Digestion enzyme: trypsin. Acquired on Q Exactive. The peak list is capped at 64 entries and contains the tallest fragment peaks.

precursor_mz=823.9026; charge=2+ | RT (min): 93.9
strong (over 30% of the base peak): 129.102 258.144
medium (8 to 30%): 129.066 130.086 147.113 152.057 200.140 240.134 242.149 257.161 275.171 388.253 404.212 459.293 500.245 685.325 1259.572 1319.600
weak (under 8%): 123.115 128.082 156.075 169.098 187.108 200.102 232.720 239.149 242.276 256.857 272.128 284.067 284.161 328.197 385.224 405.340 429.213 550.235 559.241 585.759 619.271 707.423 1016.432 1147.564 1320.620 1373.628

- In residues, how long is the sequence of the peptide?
  Residues: 17.

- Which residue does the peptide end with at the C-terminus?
  Lysine, written K.

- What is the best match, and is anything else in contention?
  AGAKGDGQTDDTAAIQK, probability 0.99

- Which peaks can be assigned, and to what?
  b2: 129.066
y1-H2O: 129.102
y1-NH3: 130.086
y1: 147.113
b3: 200.102
int AK: 200.140
int IQ: 242.149
y2-H2O: 257.161
y2-NH3: 258.144
y2: 275.171
b4: 328.197
b5: 385.224
y3: 388.253
y4: 459.293
b6: 500.245
b12-H2O²⁺: 550.235
b12²⁺: 559.241
b13-H2O²⁺: 585.759
b8: 685.325
b11: 1016.432
y11: 1147.564
y13: 1319.600

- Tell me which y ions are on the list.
  y1, y2, y3, y4, y11 and y13.